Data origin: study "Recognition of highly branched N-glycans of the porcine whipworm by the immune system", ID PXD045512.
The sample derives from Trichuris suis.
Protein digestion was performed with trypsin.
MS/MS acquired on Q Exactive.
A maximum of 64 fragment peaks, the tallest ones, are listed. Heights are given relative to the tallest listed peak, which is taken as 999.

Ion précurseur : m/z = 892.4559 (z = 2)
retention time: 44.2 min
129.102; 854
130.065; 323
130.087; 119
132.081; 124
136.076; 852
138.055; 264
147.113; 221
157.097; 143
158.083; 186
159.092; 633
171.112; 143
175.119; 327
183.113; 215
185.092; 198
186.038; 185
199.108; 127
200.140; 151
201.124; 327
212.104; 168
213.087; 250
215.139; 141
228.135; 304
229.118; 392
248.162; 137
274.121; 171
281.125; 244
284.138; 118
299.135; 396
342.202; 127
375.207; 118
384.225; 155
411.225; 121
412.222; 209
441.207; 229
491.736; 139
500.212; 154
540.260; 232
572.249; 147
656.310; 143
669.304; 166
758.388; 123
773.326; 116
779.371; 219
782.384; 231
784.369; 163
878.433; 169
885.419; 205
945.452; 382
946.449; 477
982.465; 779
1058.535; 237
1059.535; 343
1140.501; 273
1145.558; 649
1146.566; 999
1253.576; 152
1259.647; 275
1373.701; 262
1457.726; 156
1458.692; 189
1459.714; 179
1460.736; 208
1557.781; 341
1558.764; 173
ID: LNPSNLSLYLESFMR
Chance of being right: 99%
Next best: none found
PTMs: none; Molecular formula: C80H126N20O24S; Precursor error: -0.1 ppm; Share of listed intensity explained: 29%; Bonds covered: 10 of 14; Precursor neutral mass: 1782.897 Da; Order not shown by the fragments: L1-N2, N5-L6, S12-M14
Peak annotations: 175.119: y1, 540.260: y4, 669.304: y5, 782.384: y6, 945.452: y7, 1058.535: y8, 1145.558: y9, 1459.714: y12, 228.135: b2, 412.222: b4, 1460.736: b13-H2O, 200.140: a2, 384.225: a4, 281.125: int(NPS-H2O), 299.135: int(NPS), 136.076: immonium Y